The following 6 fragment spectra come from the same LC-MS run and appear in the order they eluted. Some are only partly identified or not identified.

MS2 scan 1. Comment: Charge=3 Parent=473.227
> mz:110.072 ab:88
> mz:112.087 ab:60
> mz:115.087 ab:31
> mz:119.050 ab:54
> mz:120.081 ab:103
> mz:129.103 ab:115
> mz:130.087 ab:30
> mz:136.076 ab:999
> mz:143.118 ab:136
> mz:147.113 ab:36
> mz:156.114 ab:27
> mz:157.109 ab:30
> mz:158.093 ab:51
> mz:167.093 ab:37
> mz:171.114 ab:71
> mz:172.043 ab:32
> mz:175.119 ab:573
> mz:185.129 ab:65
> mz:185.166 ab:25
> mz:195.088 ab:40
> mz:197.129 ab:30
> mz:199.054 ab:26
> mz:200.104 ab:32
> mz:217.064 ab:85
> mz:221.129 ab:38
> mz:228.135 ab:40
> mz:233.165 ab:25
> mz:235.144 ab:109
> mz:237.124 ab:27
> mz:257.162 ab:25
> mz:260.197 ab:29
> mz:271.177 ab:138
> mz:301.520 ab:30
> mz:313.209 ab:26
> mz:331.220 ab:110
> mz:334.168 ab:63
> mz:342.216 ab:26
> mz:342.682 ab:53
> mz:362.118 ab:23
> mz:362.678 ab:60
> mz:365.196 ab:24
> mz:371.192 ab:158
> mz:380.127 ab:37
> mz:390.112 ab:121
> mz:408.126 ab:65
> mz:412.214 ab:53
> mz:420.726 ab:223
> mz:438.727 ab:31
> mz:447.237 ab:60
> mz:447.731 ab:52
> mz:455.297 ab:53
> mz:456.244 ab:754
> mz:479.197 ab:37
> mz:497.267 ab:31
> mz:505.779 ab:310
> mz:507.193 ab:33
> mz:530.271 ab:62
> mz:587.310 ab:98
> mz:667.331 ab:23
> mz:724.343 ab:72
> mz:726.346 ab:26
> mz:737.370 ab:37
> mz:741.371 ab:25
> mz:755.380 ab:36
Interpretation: C(pyrocam)TYVAVGHSERR
Assignment confidence: 75%
Interpreted peaks: 110.072 = immonium H | 112.087 = immonium R-NH3 | 136.076 = immonium Y | 143.118 = internal-VA-CO | 157.109 = y1-H2O | 158.093 = y1-NH3 | 167.093 = internal-GH-CO | 171.114 = internal-VA | 175.119 = y1 | 195.088 = internal-GH | 217.064 = a2 | 228.135 = internal-AVG | 313.209 = y2-H2O | 331.220 = y2 | 334.168 = y5-NH3 2+ | 342.682 = y5 2+ | 362.678 = y6-NH3 2+ | 365.196 = internal-AVGH | 371.192 = y6 2+ | 380.127 = a3 | 390.112 = b3-H2O | 408.126 = b3 | 412.214 = y7-NH3 2+ | 420.726 = y7 2+ | 447.237 = y8-H2O 2+ | 447.731 = y8-NH3 2+ | 456.244 = y8 2+ | 479.197 = a4 | 497.267 = y9-NH3 2+ | 505.779 = y9 2+ | 507.193 = b4 | 530.271 = y4-NH3 | 587.310 = y10 2+ | 667.331 = y5-NH3 | 724.343 = y6-NH3 | 741.371 = y6

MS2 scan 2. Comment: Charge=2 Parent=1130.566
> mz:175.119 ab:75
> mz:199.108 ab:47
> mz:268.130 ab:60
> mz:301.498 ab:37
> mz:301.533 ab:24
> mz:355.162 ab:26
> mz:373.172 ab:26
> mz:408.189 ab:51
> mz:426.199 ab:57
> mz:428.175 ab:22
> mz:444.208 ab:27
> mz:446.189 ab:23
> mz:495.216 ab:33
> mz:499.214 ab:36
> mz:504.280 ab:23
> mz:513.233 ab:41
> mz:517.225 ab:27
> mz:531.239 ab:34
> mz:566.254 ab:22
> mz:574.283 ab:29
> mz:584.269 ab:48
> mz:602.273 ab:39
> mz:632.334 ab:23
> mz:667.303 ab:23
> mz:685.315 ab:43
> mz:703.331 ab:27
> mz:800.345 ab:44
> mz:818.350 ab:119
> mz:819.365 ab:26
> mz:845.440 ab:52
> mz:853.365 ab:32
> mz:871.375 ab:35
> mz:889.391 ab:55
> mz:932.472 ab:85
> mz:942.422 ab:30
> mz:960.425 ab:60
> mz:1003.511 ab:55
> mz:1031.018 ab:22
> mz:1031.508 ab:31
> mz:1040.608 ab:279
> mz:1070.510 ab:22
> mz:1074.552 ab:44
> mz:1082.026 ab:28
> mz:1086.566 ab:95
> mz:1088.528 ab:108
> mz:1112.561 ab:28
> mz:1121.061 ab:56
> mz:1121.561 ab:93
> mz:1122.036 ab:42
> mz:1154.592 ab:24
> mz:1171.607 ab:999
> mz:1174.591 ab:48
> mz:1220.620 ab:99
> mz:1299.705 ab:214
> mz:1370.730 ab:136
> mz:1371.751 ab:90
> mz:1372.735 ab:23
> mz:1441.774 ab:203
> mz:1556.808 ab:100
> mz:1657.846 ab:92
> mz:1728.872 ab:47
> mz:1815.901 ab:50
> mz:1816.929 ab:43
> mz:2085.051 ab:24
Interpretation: PTSSASATDAAKPAASGGVQSLER via the M+1 peak
Assignment confidence: 99%
Elemental formula: C92H155N29O37; Cleavages seen: 17 of 23; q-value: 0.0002; Protein: IclR family transcriptional regulator (OGH68_30625, A0ABY6IHK0); Protein's organism: Streptomyces peucetius
Interpreted peaks: 175.119 = y1 | 199.108 = b2 | 268.130 = b3-H2O | 355.162 = b4-H2O | 373.172 = b4 | 426.199 = b5-H2O | 444.208 = b5 | 504.280 = y4 | 513.233 = b6-H2O | 531.239 = b6 | 574.283 = a7 | 584.269 = b7-H2O | 602.273 = b7 | 632.334 = y5 | 685.315 = b8-H2O | 703.331 = b8 | 800.345 = b9-H2O | 818.350 = b9 | 845.440 = y8 | 871.375 = b10-H2O | 889.391 = b10 | 932.472 = y9 | 942.422 = b11-H2O | 960.425 = b11 | 1003.511 = y10 | 1031.018 = y22 2+ | 1070.510 = b12-H2O | 1074.552 = y11 | 1088.528 = b12 | 1121.061 = precursor-H2O 2+ | 1121.561 = precursor-NH3 2+ | 1154.592 = y12-NH3 | 1171.607 = y12 | 1299.705 = y13 | 1370.730 = y14 | 1441.774 = y15 | 1556.808 = y16 | 1657.846 = y17 | 1728.872 = y18 | 1815.901 = y19

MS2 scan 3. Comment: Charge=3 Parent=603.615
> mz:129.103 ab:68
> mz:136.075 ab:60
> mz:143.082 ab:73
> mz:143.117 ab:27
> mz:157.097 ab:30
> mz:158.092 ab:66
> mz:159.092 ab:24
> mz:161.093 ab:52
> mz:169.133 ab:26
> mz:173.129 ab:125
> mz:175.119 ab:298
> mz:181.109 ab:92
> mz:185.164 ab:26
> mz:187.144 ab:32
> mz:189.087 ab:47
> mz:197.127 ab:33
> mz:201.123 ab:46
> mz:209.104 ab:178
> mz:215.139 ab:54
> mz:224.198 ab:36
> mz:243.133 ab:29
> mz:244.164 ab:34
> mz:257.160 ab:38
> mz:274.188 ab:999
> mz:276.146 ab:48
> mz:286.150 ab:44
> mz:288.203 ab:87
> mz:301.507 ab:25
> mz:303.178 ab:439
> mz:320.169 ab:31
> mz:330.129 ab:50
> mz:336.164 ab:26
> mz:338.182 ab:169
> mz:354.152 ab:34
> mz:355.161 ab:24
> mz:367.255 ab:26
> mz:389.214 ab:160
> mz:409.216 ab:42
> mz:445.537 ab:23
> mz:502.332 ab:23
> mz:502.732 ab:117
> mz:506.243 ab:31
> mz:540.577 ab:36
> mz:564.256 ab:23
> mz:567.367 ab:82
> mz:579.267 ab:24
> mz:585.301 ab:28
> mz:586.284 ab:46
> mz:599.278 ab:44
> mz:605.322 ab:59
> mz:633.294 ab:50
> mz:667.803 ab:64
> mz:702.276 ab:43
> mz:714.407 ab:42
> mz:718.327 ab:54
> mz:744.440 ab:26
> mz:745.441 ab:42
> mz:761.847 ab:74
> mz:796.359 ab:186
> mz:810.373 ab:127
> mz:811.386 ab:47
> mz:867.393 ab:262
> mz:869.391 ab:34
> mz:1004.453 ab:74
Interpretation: STPSTHADRFEWMSR via the M+1 peak
Assignment confidence: 99%
Elemental formula: C77H114N24O25S; Cleavages seen: 8 of 14; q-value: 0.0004; Protein: 2-isopropylmalate synthase (leuA, A0ABY6I4Y8); Protein's organism: Streptomyces peucetius
Interpreted peaks: 158.092 = y1-NH3 | 159.092 = immonium W | 161.093 = a2 | 175.119 = y1 | 189.087 = b2 | 355.161 = b4-H2O | 506.243 = y7 2+ | 579.267 = y4 | 599.278 = y9 2+ | 667.803 = y10 2+ | 718.327 = y11 2+ | 761.847 = y12 2+ | 810.373 = y13 2+

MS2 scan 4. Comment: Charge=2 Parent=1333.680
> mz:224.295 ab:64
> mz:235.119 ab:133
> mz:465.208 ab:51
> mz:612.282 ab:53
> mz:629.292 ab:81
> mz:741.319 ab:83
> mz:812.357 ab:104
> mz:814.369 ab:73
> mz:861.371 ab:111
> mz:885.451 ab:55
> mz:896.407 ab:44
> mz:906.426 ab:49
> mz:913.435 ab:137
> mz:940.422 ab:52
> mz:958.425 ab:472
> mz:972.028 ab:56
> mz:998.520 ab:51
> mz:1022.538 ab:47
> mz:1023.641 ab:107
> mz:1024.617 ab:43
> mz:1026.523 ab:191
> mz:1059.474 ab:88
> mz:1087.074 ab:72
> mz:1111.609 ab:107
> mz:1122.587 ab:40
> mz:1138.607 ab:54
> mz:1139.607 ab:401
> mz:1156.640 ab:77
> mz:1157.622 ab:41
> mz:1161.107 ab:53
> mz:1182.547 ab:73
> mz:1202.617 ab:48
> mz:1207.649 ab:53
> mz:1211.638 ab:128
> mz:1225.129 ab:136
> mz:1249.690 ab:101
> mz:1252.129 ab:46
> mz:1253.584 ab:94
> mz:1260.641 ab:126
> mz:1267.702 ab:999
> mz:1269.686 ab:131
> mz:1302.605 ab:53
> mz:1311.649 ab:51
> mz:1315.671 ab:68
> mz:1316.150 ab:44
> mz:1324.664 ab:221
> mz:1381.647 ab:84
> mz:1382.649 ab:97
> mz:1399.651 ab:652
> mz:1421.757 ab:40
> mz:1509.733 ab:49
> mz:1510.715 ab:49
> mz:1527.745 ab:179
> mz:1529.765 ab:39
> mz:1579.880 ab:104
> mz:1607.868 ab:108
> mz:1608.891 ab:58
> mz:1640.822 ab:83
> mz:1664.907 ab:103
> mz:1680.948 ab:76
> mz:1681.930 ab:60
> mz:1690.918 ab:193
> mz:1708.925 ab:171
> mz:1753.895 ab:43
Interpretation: EDVERGQVIIKPGSVTPHTEFEAQ
Assignment confidence: 99%
Elemental formula: C116H184N32O40; Cleavages seen: 17 of 23; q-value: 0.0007; Protein: Elongation factor Tu (tuf, A0ABY6ICY7); Protein's organism: Streptomyces peucetius
Interpreted peaks: 235.119 = internal-PH | 465.208 = internal-PHTE | 612.282 = internal-PHTEF | 629.292 = b5 | 741.319 = internal-PHTEFE | 814.369 = b7 | 861.371 = y7 | 896.407 = b8-NH3 | 913.435 = b8 | 940.422 = y8-H2O | 958.425 = y8 | 972.028 = b18 2+ | 1022.538 = b19 2+ | 1026.523 = b9 | 1059.474 = y9 | 1087.074 = b20 2+ | 1111.609 = a10 | 1122.587 = b10-NH3 | 1139.607 = b10 | 1202.617 = y22-H2O 2+ | 1211.638 = y22 2+ | 1225.129 = b22 2+ | 1249.690 = b11-H2O | 1252.129 = b23-NH3 2+ | 1260.641 = b23 2+ | 1267.702 = b11 | 1302.605 = y12 | 1324.664 = precursor-H2O 2+ | 1381.647 = y13-H2O | 1382.649 = y13-NH3 | 1399.651 = y13 | 1421.757 = b13 | 1509.733 = y14-H2O | 1510.715 = y14-NH3 | 1527.745 = y14 | 1579.880 = a15 | 1607.868 = b15 | 1640.822 = y15 | 1690.918 = b16-H2O | 1708.925 = b16 | 1753.895 = y16

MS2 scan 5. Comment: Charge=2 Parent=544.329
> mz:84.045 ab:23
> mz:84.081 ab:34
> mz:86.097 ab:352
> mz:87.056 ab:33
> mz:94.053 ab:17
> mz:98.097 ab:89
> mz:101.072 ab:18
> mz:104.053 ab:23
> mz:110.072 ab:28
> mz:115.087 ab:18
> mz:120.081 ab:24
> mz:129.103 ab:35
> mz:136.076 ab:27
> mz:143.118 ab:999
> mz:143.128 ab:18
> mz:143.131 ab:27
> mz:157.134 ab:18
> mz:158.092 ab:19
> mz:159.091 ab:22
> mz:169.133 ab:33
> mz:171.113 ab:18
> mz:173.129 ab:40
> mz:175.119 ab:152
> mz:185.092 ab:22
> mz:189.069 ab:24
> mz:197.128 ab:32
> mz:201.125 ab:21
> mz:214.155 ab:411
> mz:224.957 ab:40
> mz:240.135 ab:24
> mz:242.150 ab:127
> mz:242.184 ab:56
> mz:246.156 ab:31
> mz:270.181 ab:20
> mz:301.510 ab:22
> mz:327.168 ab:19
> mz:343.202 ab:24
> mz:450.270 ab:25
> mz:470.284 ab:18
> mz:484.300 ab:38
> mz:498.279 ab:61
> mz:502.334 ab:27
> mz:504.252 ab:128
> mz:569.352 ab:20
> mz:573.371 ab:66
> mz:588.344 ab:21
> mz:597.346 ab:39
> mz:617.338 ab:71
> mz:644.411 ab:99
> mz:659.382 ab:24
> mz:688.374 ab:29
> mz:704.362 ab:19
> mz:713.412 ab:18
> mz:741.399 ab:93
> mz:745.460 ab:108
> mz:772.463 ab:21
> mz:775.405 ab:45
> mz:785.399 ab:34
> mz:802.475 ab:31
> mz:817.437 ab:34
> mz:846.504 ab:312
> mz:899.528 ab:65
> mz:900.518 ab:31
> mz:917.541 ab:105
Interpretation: (cam)-LATTAATLLR
Assignment confidence: 85%
Elemental formula: C47H86N14O15; Cleavages seen: 7 of 9; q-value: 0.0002; Protein: Large ribosomal subunit protein uL13 (rplM, A0ABY6IAY3); Protein's organism: Streptomyces peucetius
Interpreted peaks: 86.097 = immonium L/I | 143.118 = a1 | 158.092 = y1-NH3 | 171.113 = b1 | 175.119 = y1 | 214.155 = a2 | 242.150 = b2 | 343.202 = b3 | 450.270 = y9-H2O 2+ | 502.334 = y4 | 573.371 = y5 | 644.411 = y6 | 745.460 = y7 | 846.504 = y8 | 899.528 = y9-H2O | 900.518 = y9-NH3 | 917.541 = y9

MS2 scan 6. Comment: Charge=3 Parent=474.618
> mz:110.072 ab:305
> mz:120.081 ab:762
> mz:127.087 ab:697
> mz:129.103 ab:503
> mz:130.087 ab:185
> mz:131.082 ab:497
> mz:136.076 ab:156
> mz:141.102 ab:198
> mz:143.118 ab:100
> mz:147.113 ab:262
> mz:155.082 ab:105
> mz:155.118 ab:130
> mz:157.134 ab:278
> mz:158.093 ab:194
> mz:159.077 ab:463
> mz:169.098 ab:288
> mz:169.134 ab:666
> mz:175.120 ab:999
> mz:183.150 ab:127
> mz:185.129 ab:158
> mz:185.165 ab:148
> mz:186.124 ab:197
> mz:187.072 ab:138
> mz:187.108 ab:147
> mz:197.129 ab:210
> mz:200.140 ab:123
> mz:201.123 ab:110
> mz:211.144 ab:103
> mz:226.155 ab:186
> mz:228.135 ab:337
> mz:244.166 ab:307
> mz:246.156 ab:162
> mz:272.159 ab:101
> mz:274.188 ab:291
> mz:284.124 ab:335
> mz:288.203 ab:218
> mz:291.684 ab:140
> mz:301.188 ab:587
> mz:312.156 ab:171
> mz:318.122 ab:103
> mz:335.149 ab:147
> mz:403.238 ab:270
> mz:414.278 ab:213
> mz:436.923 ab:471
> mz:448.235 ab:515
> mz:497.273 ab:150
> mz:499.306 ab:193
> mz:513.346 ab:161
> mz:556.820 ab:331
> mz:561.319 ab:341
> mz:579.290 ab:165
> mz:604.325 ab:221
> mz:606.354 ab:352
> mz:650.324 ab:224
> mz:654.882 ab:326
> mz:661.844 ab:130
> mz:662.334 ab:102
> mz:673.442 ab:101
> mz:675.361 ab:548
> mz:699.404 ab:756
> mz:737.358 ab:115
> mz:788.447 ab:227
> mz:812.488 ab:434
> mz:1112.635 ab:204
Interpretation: IPVDK(cam)IGEVIGPK
Assignment confidence: 85%
Elemental formula: C65H112N16O19; Cleavages seen: 10 of 12; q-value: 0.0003; Protein: Polyribonucleotide nucleotidyltransferase (pnp, A0ABY6IDH1); Protein's organism: Streptomyces peucetius
Interpreted peaks: 129.103 = y1-H2O | 130.087 = y1-NH3 | 147.113 = y1 | 183.150 = a2 | 211.144 = b2 | 226.155 = y2-H2O | 244.166 = y2 | 301.188 = y3 | 312.156 = internal-PVD | 436.923 = y12 3+ | 497.273 = internal-PVDK(cam) | 499.306 = y9 2+ | 513.346 = y5 | 556.820 = y10 2+ | 606.354 = y11 2+ | 654.882 = y12 2+ | 699.404 = y7 | 812.488 = y8 | 1112.635 = y10

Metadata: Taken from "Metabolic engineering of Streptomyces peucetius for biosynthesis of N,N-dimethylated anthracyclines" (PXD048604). The sample was prepared from Streptomyces peucetius subsp. caesius. The industrial Streptomyces peucetius strain G001 was engineered with aclarubicin and rhodomycin pathway genes and a dnrS deletion to produce N,N-dimethylated anthracyclines. Label-free quantitative proteomics of the engineered strain MAG304, grown in E1 medium and harvested after 2, 3 or 4 days, was used to check whether the P450 DoxA is abundant enough. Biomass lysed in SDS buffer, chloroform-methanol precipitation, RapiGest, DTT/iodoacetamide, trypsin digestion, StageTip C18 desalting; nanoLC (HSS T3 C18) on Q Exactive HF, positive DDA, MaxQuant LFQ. Cleavage enzyme: trypsin. Fragmentation: HCD; instrument: Q Exactive HF.